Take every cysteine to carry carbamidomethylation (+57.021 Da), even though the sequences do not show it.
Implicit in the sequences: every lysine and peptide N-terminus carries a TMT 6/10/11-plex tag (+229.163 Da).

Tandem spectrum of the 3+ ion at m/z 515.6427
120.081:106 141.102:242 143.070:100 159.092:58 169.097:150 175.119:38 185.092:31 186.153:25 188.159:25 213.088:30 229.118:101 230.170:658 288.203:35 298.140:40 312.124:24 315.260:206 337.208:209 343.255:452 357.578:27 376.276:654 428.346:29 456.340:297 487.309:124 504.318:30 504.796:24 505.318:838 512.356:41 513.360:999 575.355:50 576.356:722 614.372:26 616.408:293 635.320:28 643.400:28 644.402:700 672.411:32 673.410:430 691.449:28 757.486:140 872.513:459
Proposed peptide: LLGMLDPAEK, probability 99%
Modified residues: only the fixed ones; Molecular formula: C64[13C]8H123N13[15N]2O19S; Calculated monoisotopic mass: 1543.9049 Da; Precursor mass error: +0.9 ppm; Bond coverage: 9 of 9; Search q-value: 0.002; Cleavage: one end was not made by the enzyme; Residues whose order the peaks leave open: none
Interpreted peaks: y(1) 376.28 | y(2) 505.32 | y(3) 576.36 | y(4) 673.41 | y(4)^2+ 337.21 | b(1) 343.26 | b(2) 456.34 | b(3) 513.36 | b(4) 644.40 | b(5) 757.49 | b(6) 872.51 | y(2)-H2O 487.31 | a(1) 315.26 | a(2) 428.35 | a(4) 616.41 | PA-CO internal 141.10 | PA internal 169.10 | DP-CO internal 185.09 | DP internal 213.09 | LD internal 229.12 | PAE internal 298.14 | cleaved tag 230.17

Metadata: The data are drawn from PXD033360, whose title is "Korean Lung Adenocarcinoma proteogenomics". The sample was obtained from Homo sapiens. Sample details: material: lung tissue; clinical group: never-smoker lung adenocarcinoma without EGFR or ALK alteration; extract: tryptic peptides, high-pH reversed-phase fraction, global proteome; fraction: 12. Peptides were produced with trypsin as the protease. Instrument used: Q Exactive. Fragmentation used: HCD.